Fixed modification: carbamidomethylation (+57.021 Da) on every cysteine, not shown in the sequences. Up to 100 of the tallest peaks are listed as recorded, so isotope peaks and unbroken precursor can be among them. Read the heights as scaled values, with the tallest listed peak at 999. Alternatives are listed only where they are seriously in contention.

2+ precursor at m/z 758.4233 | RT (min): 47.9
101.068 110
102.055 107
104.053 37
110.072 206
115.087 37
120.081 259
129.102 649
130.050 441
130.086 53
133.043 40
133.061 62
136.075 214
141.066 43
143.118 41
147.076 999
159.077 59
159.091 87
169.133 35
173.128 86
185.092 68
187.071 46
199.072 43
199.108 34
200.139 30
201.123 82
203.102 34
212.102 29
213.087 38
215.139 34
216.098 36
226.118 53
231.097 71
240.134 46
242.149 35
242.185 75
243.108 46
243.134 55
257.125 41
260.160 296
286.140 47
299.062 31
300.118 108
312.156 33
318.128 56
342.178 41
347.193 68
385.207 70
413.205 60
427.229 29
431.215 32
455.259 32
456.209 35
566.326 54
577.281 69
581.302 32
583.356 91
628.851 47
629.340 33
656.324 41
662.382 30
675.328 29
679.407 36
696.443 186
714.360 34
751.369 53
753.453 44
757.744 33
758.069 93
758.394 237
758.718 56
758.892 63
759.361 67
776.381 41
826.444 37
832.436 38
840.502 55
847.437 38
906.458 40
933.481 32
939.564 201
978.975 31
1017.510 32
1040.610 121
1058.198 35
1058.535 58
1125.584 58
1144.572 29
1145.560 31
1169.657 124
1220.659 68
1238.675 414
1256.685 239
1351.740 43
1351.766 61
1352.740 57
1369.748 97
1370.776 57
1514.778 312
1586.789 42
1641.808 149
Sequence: LKVNQIGSVTESLQ (confidence 75%) / LKVNQIGSVTESIQ (confidence 20%)
The I/L forms fit the peaks equally well.
Measured neutral mass: 1514.832 Da
Annotation for the first candidate:
102.055 imm. E
130.050 y1-NH3
147.076 y1
173.128 internal VT-CO
201.123 internal VT
203.102 internal TE-CO
213.087 internal TE-H2O
231.097 internal TE
242.149 y2-H2O
242.185 b2
243.108 internal NQ
243.134 y2-NH3
260.160 y2
300.118 internal TES-H2O
318.128 internal TES
342.178 internal VNQ
347.193 y3
431.215 internal TESL
455.259 internal VNQI
566.326 b5-NH3
577.281 y5
583.356 b5
628.851 b12 2+
679.407 b6-NH3
696.443 b6
753.453 b7
840.502 b8
933.481 y9
939.564 b9
1040.610 b10
1169.657 b11
1238.675 b12-H2O
1256.685 b12
1351.766 b13-H2O
1352.740 b13-NH3
1369.748 b13

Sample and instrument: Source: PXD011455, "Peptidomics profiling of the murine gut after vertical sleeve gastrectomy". The sample originates from Mus musculus. The peptides were analyzed without enzymatic digestion. Mass spectrometer: Q Exactive.